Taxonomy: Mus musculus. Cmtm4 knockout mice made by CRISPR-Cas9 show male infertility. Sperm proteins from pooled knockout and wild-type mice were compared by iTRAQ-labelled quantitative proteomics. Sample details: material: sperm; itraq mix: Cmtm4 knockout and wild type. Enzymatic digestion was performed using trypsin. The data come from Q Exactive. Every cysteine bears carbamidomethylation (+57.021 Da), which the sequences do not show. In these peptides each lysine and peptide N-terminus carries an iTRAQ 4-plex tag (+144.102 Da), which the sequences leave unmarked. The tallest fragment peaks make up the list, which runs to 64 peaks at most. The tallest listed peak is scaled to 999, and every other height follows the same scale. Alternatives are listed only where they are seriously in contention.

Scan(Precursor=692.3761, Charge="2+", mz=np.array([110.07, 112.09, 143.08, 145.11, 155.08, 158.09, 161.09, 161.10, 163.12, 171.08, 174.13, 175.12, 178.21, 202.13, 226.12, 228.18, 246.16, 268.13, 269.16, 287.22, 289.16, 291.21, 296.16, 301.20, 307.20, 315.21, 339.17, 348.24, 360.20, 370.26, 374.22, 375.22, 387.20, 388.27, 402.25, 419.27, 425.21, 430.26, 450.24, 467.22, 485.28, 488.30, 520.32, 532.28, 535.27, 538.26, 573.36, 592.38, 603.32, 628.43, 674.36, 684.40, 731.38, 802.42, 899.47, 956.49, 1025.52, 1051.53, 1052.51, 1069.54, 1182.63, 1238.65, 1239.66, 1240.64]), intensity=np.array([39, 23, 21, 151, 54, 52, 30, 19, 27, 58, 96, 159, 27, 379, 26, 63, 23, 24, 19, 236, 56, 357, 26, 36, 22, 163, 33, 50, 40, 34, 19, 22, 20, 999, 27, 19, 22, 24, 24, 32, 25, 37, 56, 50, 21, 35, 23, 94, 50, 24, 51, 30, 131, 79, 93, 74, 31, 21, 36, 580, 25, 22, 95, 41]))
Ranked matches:
1. GIP(+15.99)GPAGAAGATGAR (fairly confident)
Mods: oxidation on P3
Formula: C55[13C]3H98N19[15N]O19
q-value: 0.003
From protein: Collagen alpha-2(I) chain (Col1a2, Q01149)
Residues: 334-348
Protein's organism: Mus musculus
Observed mass: 1382.738 Da
Stretches of unproven order: G10-G13
Labelled peaks: imm(R-NH3) (112.09), int AA (143.08), cleaved tag (145.11), int GP (155.08), y1-NH3 (158.09), int P(+15.99)G (171.08), a1 (174.13), y1 (175.12), b1 (202.13), int GPA (226.12), y2 (246.16), int P(+15.99)GP (268.13), a2 (287.22), b2 (315.21), int P(+15.99)GPA (339.17), y4-NH3 (387.20), int PAGAAG (425.21), y11^2+ (450.24), int P(+15.99)GPAGA (467.22), b4 (485.28), y6 (532.28), y13^2+ (535.27), y7 (603.32), y8 (674.36), y9 (731.38), y10 (802.42), y11 (899.47), y12 (956.49), y13-H2O (1051.53), y13-NH3 (1052.51), y13 (1069.54), y14 (1182.63)